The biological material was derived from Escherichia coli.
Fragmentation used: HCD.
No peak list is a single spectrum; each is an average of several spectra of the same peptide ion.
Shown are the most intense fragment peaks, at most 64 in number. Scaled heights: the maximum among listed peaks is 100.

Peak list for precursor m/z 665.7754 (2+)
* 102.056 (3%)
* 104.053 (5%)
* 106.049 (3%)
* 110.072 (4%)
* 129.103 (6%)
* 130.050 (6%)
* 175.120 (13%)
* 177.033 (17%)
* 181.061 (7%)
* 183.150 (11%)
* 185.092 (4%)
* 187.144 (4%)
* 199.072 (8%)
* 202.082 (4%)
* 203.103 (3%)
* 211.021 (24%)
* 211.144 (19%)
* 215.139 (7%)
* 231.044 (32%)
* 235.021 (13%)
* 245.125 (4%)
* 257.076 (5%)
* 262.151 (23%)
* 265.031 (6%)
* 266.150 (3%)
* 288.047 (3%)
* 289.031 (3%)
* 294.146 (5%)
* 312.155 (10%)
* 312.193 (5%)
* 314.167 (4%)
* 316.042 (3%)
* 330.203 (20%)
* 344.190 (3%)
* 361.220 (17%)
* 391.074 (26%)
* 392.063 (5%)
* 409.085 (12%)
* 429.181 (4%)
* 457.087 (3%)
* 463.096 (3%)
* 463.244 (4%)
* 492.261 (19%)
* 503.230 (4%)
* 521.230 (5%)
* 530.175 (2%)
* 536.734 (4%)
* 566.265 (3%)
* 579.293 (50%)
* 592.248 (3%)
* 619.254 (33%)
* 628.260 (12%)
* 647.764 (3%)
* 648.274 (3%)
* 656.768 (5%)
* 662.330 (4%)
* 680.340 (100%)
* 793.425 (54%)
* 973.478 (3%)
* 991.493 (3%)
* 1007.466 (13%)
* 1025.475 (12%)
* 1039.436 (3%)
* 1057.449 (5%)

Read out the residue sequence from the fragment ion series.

Precursor m/z 665.7754, charge 2+, neutral mass 1329.536 Da.

y ions in order from the C-terminus, measured from water plus a proton (19.018):
y1 175.120: +156.102 = R
y2 262.151: +87.031 = S
y3 361.220: +99.069 = V
y4 492.261: +131.041 = M
y5 579.293: +87.032 = S
y6 680.340: +101.047 = T
y7 793.425: +113.085 = L/I
MH+ - last y ion: 537.12 = an unresolved gap

Reading, N- to C-terminus: <gap 537.12>LTSMVSR (unresolved stretches are given as masses). Mass does not tell L from I, so L stands for either.

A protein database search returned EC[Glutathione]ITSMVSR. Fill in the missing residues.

Gap 537.12 -> EC[Glutathione] (537.120)
The whole peptide comes to 1329.536 Da, against 1329.536 measured.

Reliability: 99%
Peak annotations: 102.056 is a1 | 104.053 is M immonium | 175.120 is y1 | 187.144 is internal IT-CO | 215.139 is internal IT | 245.125 is y2-NH3 | 262.151 is y2 | 344.190 is y3-NH3 | 361.220 is y3 | 492.261 is y4 | 579.293 is y5 | 592.248 is y8-H2O(2+) | 656.768 is precursor-H2O(2+) | 662.330 is y6-H2O | 680.340 is y6 | 793.425 is y7